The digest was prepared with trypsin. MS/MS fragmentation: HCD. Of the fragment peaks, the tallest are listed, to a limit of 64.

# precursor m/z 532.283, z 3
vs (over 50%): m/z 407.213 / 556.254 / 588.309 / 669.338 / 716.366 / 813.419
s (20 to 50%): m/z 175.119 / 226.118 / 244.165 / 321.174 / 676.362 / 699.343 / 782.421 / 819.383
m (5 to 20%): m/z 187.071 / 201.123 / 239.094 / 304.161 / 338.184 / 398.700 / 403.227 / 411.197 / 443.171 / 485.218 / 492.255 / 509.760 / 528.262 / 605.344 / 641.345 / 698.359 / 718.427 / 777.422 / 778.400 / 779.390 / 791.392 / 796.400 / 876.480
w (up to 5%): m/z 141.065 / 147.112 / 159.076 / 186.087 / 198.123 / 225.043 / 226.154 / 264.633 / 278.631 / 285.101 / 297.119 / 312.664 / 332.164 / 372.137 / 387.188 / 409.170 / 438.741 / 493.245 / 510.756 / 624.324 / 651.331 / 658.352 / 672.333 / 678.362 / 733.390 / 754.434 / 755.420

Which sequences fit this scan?
ISHM[Oxidation]ALLPQGQVER [confident]

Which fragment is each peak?
175.119 is y1 | 186.087 is internal QG | 198.123 is internal PQ-CO | 201.123 is b2 | 226.118 is internal PQ | 278.631 is b5++ | 285.101 is internal HM[Oxidation] | 304.161 is y2 | 332.164 is internal M[Oxidation]AL | 338.184 is b3 | 398.700 is y7-NH3++ | 403.227 is y3 | 407.213 is y7++ | 411.197 is internal PQGQ | 443.171 is internal SHM[Oxidation]A | 485.218 is b4 | 492.255 is b5-CH4SO | 528.262 is a5 | 556.254 is b5 | 588.309 is y5 | 605.344 is b6-CH4SO | 641.345 is a6 | 651.331 is b6-H2O | 669.338 is b6 | 698.359 is y6-H2O | 699.343 is y6-NH3 | 716.366 is y6 | 718.427 is b7-CH4SO | 782.421 is b7 | 796.400 is y7-NH3 | 813.419 is y7

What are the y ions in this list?
y1, y2, y3, y5, y6 and y7.

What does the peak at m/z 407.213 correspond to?
Assignment for m/z 407.213: y7++, i.e. the last 7 residues (PQGQVER), charge 2+.

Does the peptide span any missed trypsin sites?
Zero missed sites.